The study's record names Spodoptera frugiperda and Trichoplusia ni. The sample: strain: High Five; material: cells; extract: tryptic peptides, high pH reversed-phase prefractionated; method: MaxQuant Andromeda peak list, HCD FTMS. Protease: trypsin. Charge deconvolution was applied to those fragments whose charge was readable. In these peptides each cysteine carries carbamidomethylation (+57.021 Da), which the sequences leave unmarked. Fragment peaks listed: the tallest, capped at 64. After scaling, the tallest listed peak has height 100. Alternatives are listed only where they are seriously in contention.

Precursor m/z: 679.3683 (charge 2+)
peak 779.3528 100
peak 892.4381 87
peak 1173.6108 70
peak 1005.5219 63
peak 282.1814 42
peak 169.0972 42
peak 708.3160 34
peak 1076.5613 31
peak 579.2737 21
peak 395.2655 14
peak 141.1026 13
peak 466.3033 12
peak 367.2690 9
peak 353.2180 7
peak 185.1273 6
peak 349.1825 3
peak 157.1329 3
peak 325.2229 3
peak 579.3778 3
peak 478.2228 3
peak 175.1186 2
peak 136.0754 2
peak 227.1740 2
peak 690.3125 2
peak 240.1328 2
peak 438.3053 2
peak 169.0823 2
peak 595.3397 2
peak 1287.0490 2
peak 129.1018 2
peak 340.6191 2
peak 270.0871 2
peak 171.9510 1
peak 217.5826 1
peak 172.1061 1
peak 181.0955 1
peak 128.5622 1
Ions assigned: y1 +R (175.1186); y3 +SS (349.1825); y4 +E (478.2228); y5 +T (579.2737); y6 +E (708.3160); y7 +A (779.3528); y8 +L (892.4381); y9 +L (1005.5219); y10 +A (1076.5613); y11 +P (1173.6108); b2 +LA (185.1273); b3 +P (282.1814); b4 +A (353.2180); b5 +L (466.3033); a2 (157.1329); a4 (325.2229); a5 (438.3053); int. AP-CO (141.1026); int. AP (169.0972); int. LL (227.1740); int. APA (240.1328); int. PALL (395.2655)
Sequence: LAPALLAETESSR
Match confidence: confident, 99%
Mods: none
Intensity explained: 94%
Protein's organism: Trichoplusia ni
Neutral mass: 1356.722 Da
Order taken from the database: L1-A2